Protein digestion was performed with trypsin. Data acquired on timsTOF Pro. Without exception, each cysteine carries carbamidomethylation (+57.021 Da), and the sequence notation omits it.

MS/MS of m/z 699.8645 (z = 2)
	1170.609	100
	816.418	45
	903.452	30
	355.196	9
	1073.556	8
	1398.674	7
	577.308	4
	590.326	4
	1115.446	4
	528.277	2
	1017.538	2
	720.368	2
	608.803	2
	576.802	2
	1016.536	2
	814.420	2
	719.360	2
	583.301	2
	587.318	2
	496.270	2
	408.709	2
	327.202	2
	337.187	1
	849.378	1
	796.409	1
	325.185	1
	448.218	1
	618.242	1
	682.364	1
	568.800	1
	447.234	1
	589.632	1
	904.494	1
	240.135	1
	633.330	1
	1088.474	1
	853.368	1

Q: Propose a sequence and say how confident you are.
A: VEPGLSPETSQVR, probability 0.99

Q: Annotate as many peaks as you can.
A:
ion	m/z
int(PGLS)	355.20
y7(2+)	408.71
b5	496.27
y10-H2O(2+)	528.28
y11-H2O(2+)	576.80
b6	583.30
y5	590.33
y6	719.36
y7	816.42
y8	903.45
y9	1016.54
y9 13C	1017.54
y10	1073.56
y11	1170.61

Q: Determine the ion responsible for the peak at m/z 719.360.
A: Ion: y6. m/z: 719.360. Corresponds to the last 6 residues (ETSQVR), charge 1+.

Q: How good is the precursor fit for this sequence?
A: The expected m/z is 699.8648, making the error -0.4 ppm.

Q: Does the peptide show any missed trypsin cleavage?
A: Missed cleavages: none.

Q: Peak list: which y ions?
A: y5, y6, y7, y8, y9, y10 and y11.